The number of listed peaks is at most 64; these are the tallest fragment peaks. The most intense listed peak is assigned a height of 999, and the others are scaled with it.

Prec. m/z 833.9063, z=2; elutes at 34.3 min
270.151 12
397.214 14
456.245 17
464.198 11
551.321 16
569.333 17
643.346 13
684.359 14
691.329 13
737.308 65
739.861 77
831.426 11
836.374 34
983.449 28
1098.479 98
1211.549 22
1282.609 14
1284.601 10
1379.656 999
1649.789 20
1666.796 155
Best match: STVPAIDFVC(cam)LEC(cam)R
Certainty: 99%
Modifications: carbamidomethylation on C10 and carbamidomethylation on C13 | Theoretical neutral mass: 1665.7855 Da | Error: +7.5 ppm | Matched intensity: 96% | Observed mass: 1665.798 Da | Order not fixed by the main ion series: S1-T2, C10-L11, E12-R14
Fragment annotation:
456.245	b5
464.198	y3
551.321	b6-H2O
569.333	b6
643.346	PAIDFV internal
684.359	b7
737.308	y5
739.861	y12^2
831.426	b8
836.374	y6
983.449	y7
1098.479	y8
1211.549	y9
1282.609	y10
1379.656	y11
1666.796	p

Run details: Organism: Phytophthora nicotianae. Sample conditions: material: zoospore flagella membrane fraction; time: zoospore stage; medium: V8 liquid medium, then 2% water agar for 7 days, zoospores released in water; extract: membrane-enriched (Mem-PER), SDS-PAGE gel band in-gel tryptic digest. Proteolysis: trypsin. Recorded on timsTOF Pro.